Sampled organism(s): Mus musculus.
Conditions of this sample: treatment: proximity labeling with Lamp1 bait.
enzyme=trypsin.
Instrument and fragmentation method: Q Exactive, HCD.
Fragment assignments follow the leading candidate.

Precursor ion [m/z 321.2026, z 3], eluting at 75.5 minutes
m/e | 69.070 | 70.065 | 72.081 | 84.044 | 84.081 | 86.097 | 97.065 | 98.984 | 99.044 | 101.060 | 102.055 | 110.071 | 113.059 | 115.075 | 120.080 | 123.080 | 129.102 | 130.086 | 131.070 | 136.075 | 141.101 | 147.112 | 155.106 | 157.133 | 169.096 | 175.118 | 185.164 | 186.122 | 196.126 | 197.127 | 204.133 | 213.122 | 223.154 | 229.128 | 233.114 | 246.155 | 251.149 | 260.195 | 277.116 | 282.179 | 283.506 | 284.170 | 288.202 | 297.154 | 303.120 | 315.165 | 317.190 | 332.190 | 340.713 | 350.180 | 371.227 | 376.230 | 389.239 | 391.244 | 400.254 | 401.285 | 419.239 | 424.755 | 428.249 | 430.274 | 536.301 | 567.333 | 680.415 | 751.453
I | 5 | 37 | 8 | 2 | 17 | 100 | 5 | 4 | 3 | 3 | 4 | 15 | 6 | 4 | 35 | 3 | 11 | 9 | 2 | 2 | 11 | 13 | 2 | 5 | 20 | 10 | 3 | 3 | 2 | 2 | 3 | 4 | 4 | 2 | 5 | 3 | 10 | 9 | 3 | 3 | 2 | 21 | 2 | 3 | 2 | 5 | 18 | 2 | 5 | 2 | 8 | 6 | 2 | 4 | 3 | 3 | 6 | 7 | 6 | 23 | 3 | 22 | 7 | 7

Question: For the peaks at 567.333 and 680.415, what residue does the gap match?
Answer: Difference 113.082, in line with leucine or isoleucine (L/I) (residue mass 113.084).

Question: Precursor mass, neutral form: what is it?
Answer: The expression (m/z − 1.00728) × 3 evaluates to 960.586 Da.

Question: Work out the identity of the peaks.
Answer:
y1 +R	175.118
y2 +A	246.155
y3 +A	317.190
y4 +I	430.274
y5 +H	567.333
y5++	284.170
y6 +L	680.415
y6++	340.713
y7 +A	751.453
y7++	376.230
y8++ +P	424.755
y8+++	283.506
b3 +LPA	282.179
y2-NH3	229.128
internal PA-CO	141.101
internal PA	169.096
internal LH-CO	223.154
internal LH	251.149
internal PALH	419.239
imm. P	70.065
imm. L/I	86.097
imm. H	110.071

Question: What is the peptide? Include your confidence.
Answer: LPALHIAAR
Match probability: 99%
Likely also present: KGEIFELK/3 at m/z 321.85, with y1 147.112, b2 186.122, y2 260.195, b3 315.165, y3 389.239, b4 428.249, y4 536.301